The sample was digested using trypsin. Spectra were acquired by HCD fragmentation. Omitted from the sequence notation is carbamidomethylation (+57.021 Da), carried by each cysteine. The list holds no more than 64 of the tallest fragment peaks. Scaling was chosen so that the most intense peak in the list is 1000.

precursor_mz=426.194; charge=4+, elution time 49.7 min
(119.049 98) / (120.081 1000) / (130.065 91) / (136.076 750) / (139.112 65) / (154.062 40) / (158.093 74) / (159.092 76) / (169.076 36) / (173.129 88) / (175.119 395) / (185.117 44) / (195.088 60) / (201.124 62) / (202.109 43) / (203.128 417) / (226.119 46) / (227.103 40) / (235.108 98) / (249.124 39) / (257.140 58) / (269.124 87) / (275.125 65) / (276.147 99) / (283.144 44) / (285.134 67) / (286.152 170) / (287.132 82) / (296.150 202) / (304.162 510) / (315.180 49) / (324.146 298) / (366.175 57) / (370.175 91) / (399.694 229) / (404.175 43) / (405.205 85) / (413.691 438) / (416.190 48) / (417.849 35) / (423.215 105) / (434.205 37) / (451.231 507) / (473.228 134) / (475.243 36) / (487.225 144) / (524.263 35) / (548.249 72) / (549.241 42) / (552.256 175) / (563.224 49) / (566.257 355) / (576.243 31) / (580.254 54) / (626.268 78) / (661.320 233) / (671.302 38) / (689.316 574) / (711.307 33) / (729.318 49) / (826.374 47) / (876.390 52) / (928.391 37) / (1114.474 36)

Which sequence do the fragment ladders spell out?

A neutral mass of 1700.747 Da follows from the precursor at m/z 426.194 with charge 4+.

y-ion series, C-terminus onward, starting at 19.018 (water plus a proton):
y1 175.119: +156.101 = R
y2 304.162: +129.043 = E
y3 451.231: +147.069 = F
y4 566.257: +115.026 = D
y5 729.318: +163.061 = Y
y6 876.390: +147.072 = F
Between the last y ion and the whole peptide (MH+): 825.36 = an unresolved gap

b series, read from the N-terminus, beginning at a proton (1.007):
b2 324.146: +323.139 = maybe H + W; order not shown
b3 423.215: +99.069 = V
b4 552.256: +129.041 = E
b5 689.316: +137.060 = H
b6 826.374: +137.058 = H

Partial sequence: [gap 323.139]VEHHFYDFER.

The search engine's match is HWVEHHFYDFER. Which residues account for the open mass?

- HW: calculated 323.138, observed 323.139
Total: 1700.748 Da calculated, 1700.747 Da from the precursor.

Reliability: 99%
Explained peaks: 120.081 imm(F); 136.076 imm(Y); 158.093 y1-NH3; 159.092 imm(W); 175.119 y1; 226.119 y3++; 257.140 int HF-CO; 275.125 int HH; 285.134 int HF; 286.152 y2-H2O; 287.132 y2-NH3; 296.150 a2; 304.162 y2; 324.146 b2; 366.175 int VEH; 405.205 b3-H2O; 413.691 b6++; 417.849 b9+++; 423.215 b3; 434.205 y3-NH3; 451.231 y3; 487.225 b7++; 524.263 a4; 548.249 y4-H2O; 552.256 b4; 563.224 int HFYD; 566.257 y4; 626.268 b9++; 661.320 a5; 671.302 b5-H2O; 689.316 b5; 711.307 y5-H2O; 729.318 y5; 826.374 b6; 876.390 y6